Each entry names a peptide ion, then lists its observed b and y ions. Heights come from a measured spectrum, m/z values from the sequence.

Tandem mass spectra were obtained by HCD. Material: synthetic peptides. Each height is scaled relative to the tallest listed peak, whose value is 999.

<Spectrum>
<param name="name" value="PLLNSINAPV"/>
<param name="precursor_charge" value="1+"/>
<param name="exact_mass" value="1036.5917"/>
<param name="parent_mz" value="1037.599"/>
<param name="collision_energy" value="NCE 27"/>
<MZ>211.14 215.14 286.18 324.23 438.27 525.30 600.34 638.39 714.38 752.43 823.47 827.46 920.52</MZ>
<RelativeIntensity>112 119 23 164 378 281 21 181 18 226 999 20 45</RelativeIntensity>
<assignment>"b2+" "y2+" "y3+" "b3+" "b4+" "b5+" "y6+" "b6+" "y7+" "b7+" "b8+" "y8+" "b9+"</assignment>
</Spectrum>

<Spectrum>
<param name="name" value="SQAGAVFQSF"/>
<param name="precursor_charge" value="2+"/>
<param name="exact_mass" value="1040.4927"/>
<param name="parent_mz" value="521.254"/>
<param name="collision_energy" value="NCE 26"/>
<MZ>166.09 216.10 253.12 661.33 789.39 826.41 876.42</MZ>
<RelativeIntensity>721 569 999 83 690 575 300</RelativeIntensity>
<assignment>"y1+" "b2+" "y2+" "b7+" "b8+" "y8+" "b9+"</assignment>
</Spectrum>

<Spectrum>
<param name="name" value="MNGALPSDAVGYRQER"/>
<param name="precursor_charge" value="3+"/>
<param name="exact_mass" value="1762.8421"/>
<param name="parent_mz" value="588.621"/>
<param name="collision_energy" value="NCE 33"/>
<MZ>175.12 246.09 303.11 304.16 374.15 404.71 432.22 454.24 487.23 489.76 547.27 590.79 639.32 695.86 731.38 751.38 759.89 808.41 816.91 978.51 1277.62</MZ>
<RelativeIntensity>47 66 71 3 34 4 6 4 4 198 15 40 999 259 83 11 380 36 158 6 5</RelativeIntensity>
<assignment>"y1+" "b2+" "b3+" "y2+" "b4+" "y6++" "y3+" "y7++" "b5+" "y8++" "y9++" "y10++" "y11++" "y12++" "y13++" "y5+" "y14++" "y6+" "y15++" "y8+" "y11+"</assignment>
</Spectrum>

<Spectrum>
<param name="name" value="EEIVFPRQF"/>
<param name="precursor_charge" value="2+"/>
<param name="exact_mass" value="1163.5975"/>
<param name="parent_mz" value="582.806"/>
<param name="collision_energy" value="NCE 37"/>
<MZ>166.09 259.09 274.15 294.14 347.69 372.18 450.25 471.24 547.30 694.37 793.44 906.52 1035.56</MZ>
<RelativeIntensity>27 607 26 37 19 127 74 9 999 999 749 289 17</RelativeIntensity>
<assignment>"y1+" "b2+" "y4++" "y2+" "y5++" "b3+" "y3+" "b4+" "y4+" "y5+" "y6+" "y7+" "y8+"</assignment>
</Spectrum>

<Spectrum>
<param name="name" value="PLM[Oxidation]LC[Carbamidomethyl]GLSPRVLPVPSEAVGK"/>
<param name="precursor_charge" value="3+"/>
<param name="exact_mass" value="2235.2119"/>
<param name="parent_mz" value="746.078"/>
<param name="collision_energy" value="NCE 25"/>
<MZ>147.11 204.13 211.14 303.20 344.19 358.18 374.24 442.25 471.26 571.30 620.83 631.29 674.90 677.37 687.37 718.42 774.96 775.43 801.40 803.47 883.49 883.49 888.43 940.03 967.52 996.57 1013.54 1017.05 1070.09</MZ>
<RelativeIntensity>161 280 512 117 43 767 129 60 403 37 112 139 210 365 190 482 56 387 98 601 928 928 69 812 217 62 999 97 157</RelativeIntensity>
<assignment>"y1+" "y2+" "b2+" "y3+" "y7++" "b3+" "y4+" "y9++" "b4+" "b10++" "b11++" "b5+" "y13++" "b12++" "y7+" "y14++" "y15++" "b14++" "b7+" "y16++" "y17++" "y9+" "b8+" "y18++" "b18++" "y10+" "y19++" "b19++" "y20++"</assignment>
</Spectrum>

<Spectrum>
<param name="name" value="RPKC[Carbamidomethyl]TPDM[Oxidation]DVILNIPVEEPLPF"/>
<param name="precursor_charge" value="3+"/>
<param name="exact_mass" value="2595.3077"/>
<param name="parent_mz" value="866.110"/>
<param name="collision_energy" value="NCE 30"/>
<MZ>166.09 254.16 263.14 376.22 473.28 542.29 559.24 608.78 643.33 721.86 778.88 835.42 855.41 883.95 927.48 933.48 998.01 1040.57 1062.53 1117.48 1167.60 1329.63 1442.71 1556.76 1669.84</MZ>
<RelativeIntensity>11 31 999 9 31 7 16 56 15 46 170 160 20 23 15 16 36 10 51 19 15 13 20 16 54</RelativeIntensity>
<assignment>"y1+" "b2+" "y2+" "y3+" "y4+" "b4+" "b9++" "b10++" "b5+" "b12++" "b13++" "b14++" "b7+" "b15++" "y8+" "b16++" "b17++" "y9+" "b18++" "b9+" "b20++" "b11+" "b12+" "b13+" "b14+"</assignment>
</Spectrum>